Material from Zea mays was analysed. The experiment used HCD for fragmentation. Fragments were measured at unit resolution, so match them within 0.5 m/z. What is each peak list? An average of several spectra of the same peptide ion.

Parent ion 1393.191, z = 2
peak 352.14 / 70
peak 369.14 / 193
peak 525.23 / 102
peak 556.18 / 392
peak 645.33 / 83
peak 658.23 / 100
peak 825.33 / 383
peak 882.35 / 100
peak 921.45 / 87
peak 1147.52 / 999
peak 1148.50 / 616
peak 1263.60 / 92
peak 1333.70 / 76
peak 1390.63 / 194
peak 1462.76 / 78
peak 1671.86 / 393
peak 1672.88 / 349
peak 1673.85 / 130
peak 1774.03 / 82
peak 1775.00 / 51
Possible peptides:
* [+42.0106]-MDPVATWGLTPLAGADPEIYDLLER, 0.90
Molecular formula: C126H193N29O40S; Backbone bonds with an ion: 7 of 24
Identified fragments:
peak 352.14 / 70 n/a
peak 369.14 / 193 b3-NH3
peak 525.23 / 102 n/a
peak 556.18 / 392 b5
peak 645.33 / 83 y5
peak 658.23 / 100 n/a
peak 825.33 / 383 b7-H2O
peak 882.35 / 100 b8-H2O
peak 921.45 / 87 y7
peak 1147.52 / 999 y9
peak 1148.50 / 616 y9 isotope
peak 1263.60 / 92 n/a
peak 1333.70 / 76 y11
peak 1390.63 / 194 y12
peak 1462.76 / 78 n/a
peak 1671.86 / 393 y15
peak 1672.88 / 349 y15 isotope
peak 1673.85 / 130 n/a
peak 1774.03 / 82 n/a
peak 1775.00 / 51 n/a